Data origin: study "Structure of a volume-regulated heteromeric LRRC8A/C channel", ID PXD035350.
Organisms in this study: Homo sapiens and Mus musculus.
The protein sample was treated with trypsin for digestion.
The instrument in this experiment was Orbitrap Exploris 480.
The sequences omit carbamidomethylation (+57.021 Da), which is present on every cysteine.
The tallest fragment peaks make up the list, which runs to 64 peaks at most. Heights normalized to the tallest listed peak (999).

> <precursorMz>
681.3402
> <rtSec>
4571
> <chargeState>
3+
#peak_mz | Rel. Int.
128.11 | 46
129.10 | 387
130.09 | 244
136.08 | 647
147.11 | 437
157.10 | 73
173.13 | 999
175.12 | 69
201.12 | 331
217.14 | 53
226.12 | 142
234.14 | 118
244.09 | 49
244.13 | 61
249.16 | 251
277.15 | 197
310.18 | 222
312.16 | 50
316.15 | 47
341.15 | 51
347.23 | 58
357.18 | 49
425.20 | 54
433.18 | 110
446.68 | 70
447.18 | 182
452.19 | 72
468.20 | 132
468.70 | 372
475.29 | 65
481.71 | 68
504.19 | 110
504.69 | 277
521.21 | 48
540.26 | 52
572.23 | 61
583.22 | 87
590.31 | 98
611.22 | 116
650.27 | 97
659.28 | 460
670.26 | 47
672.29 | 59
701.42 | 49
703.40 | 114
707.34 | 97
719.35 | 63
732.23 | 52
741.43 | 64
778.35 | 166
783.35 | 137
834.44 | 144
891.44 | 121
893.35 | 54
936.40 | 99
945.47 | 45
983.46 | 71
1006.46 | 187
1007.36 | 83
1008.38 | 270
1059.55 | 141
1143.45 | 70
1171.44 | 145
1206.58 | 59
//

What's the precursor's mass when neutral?
The expression (m/z − 1.00728) × 3 evaluates to 2040.999 Da.

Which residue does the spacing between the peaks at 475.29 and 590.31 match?
Difference 115.02, in line with aspartate (D) (residue mass 115.03).

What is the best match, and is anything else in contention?
1. SILAM[+15.9949]HAQDPQMLDQLSK | almost certain

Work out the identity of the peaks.
a_2 (173.13) | y_1 (147.11) | y_1-H2O (129.10) | b_2 (201.12) | y_1-NH3 (130.09) | y_7 (834.44) | y_9 (1059.55) | y_2 (234.14) | y_6 (703.40) | y_5 (590.31) | internal HAQD (452.19) | b_9 (983.46) | y_4 (475.29) | y_3 (347.23) | internal QDP (341.15) | internal LDQ (357.18) | y_8-NH3 (945.47)

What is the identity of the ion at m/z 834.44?
m/z 834.44 represents y_7, namely the last 7 residues (MLDQLSK), charge 1+.

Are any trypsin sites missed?
No missed sites.